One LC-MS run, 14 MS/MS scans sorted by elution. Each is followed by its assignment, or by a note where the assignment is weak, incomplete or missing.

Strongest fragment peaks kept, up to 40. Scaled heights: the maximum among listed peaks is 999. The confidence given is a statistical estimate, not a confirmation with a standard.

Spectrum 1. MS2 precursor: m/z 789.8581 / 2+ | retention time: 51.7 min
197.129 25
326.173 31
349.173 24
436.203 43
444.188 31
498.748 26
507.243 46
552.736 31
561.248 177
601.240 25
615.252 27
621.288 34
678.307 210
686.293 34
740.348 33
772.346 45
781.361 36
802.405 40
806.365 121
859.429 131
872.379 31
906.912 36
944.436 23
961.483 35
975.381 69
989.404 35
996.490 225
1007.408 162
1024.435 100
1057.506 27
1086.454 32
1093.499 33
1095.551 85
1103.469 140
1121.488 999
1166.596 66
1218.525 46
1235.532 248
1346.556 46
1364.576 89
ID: no reliable match
Neutral mass: 1577.702 Da

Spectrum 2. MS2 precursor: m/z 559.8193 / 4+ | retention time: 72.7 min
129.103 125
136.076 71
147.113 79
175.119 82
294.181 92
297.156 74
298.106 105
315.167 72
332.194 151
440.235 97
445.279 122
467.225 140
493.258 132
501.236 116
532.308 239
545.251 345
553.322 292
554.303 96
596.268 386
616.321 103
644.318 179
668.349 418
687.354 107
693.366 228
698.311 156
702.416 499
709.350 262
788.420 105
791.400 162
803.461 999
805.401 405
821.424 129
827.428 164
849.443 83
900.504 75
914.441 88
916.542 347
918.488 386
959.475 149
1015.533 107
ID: not identified
Neutral mass: 2235.248 Da
Several fragments fit a peptide of similar m/z: NSLTGLSIGGAK (2+), giving y1+ 147.113, b3+ 315.167, y4+ 332.194, y5+ 445.279, y6+ 532.308, y8+ 702.416, y9+ 803.461, y10+ 916.542

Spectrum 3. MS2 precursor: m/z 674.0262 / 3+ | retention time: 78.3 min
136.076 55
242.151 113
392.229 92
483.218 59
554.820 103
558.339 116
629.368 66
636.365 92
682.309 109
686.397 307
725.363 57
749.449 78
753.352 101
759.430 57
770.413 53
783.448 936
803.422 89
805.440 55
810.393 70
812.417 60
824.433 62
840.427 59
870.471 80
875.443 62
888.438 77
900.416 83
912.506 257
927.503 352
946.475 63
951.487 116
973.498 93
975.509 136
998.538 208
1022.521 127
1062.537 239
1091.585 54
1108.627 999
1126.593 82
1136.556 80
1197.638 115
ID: no reliable match
Neutral mass: 2019.057 Da

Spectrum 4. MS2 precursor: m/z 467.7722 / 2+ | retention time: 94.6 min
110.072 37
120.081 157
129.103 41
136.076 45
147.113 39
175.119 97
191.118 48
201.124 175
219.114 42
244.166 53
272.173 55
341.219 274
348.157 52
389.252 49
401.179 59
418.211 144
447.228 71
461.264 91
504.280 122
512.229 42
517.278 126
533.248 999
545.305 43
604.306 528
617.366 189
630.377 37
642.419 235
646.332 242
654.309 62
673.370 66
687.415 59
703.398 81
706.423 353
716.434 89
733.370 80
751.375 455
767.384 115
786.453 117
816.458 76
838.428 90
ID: FAVYLPPK, probability 70% / other, probability 30%
Neutral mass: 933.530 Da
Identified fragments:
110.072 37 none
120.081 157 imm. F
129.103 41 y1-H2O+
136.076 45 imm. Y
147.113 39 y1+
175.119 97 none
191.118 48 a2+
201.124 175 none
219.114 42 b2+
244.166 53 y2+
272.173 55 none
341.219 274 y3+
348.157 52 none
389.252 49 none
401.179 59 none
418.211 144 none
447.228 71 none
461.264 91 none
504.280 122 none
512.229 42 none
517.278 126 none
533.248 999 none
545.305 43 none
604.306 528 none
617.366 189 y5+
630.377 37 none
642.419 235 none
646.332 242 none
654.309 62 none
673.370 66 b6-H2O+
687.415 59 none
703.398 81 none
706.423 353 none
716.434 89 y6+
733.370 80 none
751.375 455 none
767.384 115 none
786.453 117 none
816.458 76 none
838.428 90 none

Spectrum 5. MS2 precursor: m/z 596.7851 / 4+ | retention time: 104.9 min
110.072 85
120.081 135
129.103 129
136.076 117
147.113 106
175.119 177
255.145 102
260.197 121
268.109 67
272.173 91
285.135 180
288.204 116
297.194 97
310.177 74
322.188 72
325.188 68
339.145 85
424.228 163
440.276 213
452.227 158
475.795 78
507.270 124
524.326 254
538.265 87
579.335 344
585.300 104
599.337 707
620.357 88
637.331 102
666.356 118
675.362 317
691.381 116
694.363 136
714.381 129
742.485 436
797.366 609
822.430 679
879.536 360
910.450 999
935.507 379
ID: no confident match
Neutral mass: 2383.111 Da

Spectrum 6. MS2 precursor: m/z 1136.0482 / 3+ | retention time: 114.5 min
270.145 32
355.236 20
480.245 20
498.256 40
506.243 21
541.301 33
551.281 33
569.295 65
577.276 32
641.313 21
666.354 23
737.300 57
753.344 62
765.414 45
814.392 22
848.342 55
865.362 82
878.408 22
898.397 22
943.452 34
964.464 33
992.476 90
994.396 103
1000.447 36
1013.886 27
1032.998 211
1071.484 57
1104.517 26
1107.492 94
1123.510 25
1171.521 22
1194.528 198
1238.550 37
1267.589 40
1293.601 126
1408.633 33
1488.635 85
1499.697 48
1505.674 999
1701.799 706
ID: no peptide assigned
Neutral mass: 3405.123 Da

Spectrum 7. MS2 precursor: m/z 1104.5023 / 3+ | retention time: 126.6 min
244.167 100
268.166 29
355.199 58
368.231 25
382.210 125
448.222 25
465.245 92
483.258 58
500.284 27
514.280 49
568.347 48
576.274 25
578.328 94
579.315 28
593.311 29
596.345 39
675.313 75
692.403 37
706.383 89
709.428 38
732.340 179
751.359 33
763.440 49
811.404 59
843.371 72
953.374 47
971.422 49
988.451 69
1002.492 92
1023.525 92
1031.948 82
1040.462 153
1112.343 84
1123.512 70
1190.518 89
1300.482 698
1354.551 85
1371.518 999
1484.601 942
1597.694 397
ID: no reliable match
Neutral mass: 3310.485 Da

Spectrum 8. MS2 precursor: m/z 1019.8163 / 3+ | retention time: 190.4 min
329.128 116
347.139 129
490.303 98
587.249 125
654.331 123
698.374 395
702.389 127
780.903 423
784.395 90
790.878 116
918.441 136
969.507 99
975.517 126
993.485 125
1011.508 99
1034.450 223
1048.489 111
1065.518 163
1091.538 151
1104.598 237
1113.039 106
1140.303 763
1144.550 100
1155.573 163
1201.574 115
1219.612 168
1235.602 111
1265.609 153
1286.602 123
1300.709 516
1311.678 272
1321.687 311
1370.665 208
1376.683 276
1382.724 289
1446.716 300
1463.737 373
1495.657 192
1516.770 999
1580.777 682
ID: no peptide assigned
Neutral mass: 3056.427 Da

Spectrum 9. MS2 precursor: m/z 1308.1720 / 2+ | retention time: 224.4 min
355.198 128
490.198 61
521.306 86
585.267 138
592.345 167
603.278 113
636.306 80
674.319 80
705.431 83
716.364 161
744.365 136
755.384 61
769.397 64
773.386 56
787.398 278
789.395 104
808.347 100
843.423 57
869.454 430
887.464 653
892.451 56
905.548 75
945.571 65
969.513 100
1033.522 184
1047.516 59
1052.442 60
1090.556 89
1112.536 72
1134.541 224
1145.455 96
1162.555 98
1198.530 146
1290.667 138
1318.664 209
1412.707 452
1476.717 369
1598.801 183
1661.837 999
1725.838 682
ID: unknown
Neutral mass: 2614.329 Da

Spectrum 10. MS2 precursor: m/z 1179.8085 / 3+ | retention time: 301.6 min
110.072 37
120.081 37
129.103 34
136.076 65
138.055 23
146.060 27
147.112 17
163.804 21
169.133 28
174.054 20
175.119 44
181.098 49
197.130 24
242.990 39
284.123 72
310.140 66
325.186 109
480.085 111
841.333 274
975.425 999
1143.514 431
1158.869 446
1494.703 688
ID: unassigned
Neutral mass: 3536.404 Da

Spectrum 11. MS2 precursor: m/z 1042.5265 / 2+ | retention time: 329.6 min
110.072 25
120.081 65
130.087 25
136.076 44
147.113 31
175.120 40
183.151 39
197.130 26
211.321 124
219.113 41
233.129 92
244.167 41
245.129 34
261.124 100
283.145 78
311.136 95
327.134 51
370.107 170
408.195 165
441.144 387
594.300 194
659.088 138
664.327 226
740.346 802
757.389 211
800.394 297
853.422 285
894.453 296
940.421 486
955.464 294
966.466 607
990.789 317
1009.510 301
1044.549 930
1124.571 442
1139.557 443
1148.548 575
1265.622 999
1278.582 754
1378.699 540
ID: not identified
Neutral mass: 2083.038 Da

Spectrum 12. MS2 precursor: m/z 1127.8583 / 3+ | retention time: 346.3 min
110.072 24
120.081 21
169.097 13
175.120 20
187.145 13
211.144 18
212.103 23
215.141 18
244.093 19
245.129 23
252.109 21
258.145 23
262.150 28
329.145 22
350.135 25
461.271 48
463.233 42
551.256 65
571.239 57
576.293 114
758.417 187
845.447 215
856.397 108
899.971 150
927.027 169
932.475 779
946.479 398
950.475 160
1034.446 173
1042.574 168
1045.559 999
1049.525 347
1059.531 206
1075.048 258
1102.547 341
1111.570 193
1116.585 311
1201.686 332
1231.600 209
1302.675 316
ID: SATSYQDGYTAESQTVQDFWAVADALDSVQK, probability 60% / other, probability 40%
Neutral mass: 3380.553 Da
Identified fragments:
110.072 24 none
120.081 21 imm. F
169.097 13 none
175.120 20 none
187.145 13 none
211.144 18 none
212.103 23 none
215.141 18 none
244.093 19 none
245.129 23 none
252.109 21 none
258.145 23 y2-NH3+
262.150 28 none
329.145 22 b4-H2O+
350.135 25 none
461.271 48 y4+
463.233 42 none
551.256 65 none
571.239 57 none
576.293 114 y5+
758.417 187 none
845.447 215 none
856.397 108 none
899.971 150 none
927.027 169 none
932.475 779 none
946.479 398 y9+
950.475 160 none
1034.446 173 none
1042.574 168 none
1045.559 999 y10+
1049.525 347 none
1059.531 206 none
1075.048 258 none
1102.547 341 none
1111.570 193 none
1116.585 311 y11+
1201.686 332 none
1231.600 209 none
1302.675 316 y12+

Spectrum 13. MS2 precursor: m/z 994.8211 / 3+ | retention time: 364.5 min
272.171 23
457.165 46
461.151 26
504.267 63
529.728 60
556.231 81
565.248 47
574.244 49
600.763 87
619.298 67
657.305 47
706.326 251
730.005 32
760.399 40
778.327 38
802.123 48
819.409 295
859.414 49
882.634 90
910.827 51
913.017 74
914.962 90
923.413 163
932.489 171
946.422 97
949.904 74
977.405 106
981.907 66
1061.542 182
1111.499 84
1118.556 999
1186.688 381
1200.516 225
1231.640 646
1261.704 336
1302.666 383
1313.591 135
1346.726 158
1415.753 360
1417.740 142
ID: unidentified
Neutral mass: 2981.441 Da

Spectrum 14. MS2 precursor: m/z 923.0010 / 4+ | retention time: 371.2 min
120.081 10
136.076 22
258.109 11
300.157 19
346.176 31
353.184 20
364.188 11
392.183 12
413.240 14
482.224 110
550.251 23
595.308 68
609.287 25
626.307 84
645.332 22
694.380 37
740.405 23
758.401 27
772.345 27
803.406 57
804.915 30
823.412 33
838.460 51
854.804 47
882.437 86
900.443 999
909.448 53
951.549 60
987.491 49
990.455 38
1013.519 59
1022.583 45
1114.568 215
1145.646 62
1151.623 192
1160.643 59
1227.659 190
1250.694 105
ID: ISYIDAILGLEDKPIEVIDGVAHITIPPGTQSGEK, probability 60% / other, probability 40%
Neutral mass: 3687.975 Da
Identified fragments:
120.081 10 none
136.076 22 imm. Y
258.109 11 none
300.157 19 int. IDA
346.176 31 b3-H2O+
353.184 20 int. PPGT
364.188 11 b3+
392.183 12 int. YID
413.240 14 int. IDAI
482.224 110 none
550.251 23 none
595.308 68 none
609.287 25 none
626.307 84 none
645.332 22 b6-H2O+
694.380 37 none
740.405 23 none
758.401 27 b7-H2O+
772.345 27 none
803.406 57 none
804.915 30 none
823.412 33 none
838.460 51 none
854.804 47 none
882.437 86 y9-H2O+
900.443 999 y9+
909.448 53 none
951.549 60 none
987.491 49 none
990.455 38 none
1013.519 59 y10+
1022.583 45 none
1114.568 215 y11+
1145.646 62 none
1151.623 192 none
1160.643 59 none
1227.659 190 y12+
1250.694 105 none

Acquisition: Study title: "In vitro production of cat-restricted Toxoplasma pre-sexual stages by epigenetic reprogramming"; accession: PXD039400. Species in the dataset: Homo sapiens and Toxoplasma gondii RH. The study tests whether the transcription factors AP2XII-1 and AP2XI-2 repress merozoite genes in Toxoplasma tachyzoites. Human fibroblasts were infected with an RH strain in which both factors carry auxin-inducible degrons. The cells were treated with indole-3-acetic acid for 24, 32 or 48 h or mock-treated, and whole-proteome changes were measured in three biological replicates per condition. Protease for the digest: trypsin. Acquisition was done on Q Exactive HF.